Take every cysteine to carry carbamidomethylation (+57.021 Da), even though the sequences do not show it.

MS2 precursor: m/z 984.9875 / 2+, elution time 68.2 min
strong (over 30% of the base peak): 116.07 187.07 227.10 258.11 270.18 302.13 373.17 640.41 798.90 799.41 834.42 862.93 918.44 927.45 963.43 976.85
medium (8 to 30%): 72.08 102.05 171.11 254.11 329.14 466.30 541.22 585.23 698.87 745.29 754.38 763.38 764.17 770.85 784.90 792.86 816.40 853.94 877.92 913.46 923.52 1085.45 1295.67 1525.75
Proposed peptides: {"AVVTIRPGEWDATEAAGEP": "99%"}
Monoisotopic mass: 1967.9589 Da; Bond coverage: 11 of 18; Protein: Electron transfer flavoprotein alpha-subunit (etfA, I3R1B9); Protein's organism: Haloferax mediterranei; Cleavage: one end was not made by the enzyme
Fragment assignments: 116.07 y1+ +P, 302.13 y3+ +GE, 373.17 y4+ +A, 171.11 b2+ +AV, 270.18 b3+ +V, 640.41 b6+ +TIR, 923.52 b9+ +PGE, 1295.67 b12+ +WDA, 698.87 b13++ +T, 1525.75 b14+ +E, 763.38 b14++, 798.90 b15++ +A, 834.42 b16++ +A, 862.93 b17++ +G, 927.45 b18++ +E, 227.10 y2-H2O+, 466.30 b5-H2O+, 754.38 b14-H2O++, 853.94 b17-H2O++, 918.44 b18-H2O++, 187.07 internal-GE, 329.14 internal-EAAG, 72.08 imm V, 102.05 imm E

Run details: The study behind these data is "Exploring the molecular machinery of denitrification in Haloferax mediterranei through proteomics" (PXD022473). Sample origin: Haloferax mediterranei ATCC 33500. Sample conditions: strain: R-4 (ATCC 33500); material: membrane fraction (detergent micelles); genotype: wild type; treatment: anaerobic with 50 mM nitrate (denitrifying); time: 6 days anaerobic incubation; medium: 20% salt water with 0.5% yeast extract; extract: Triton X-100 solubilised membrane proteins; method: reversed-phase peptide LC, positive ESI QTOF, Auto MS/MS. Proteolysis was carried out with trypsin. Ion dissociation was performed by CID.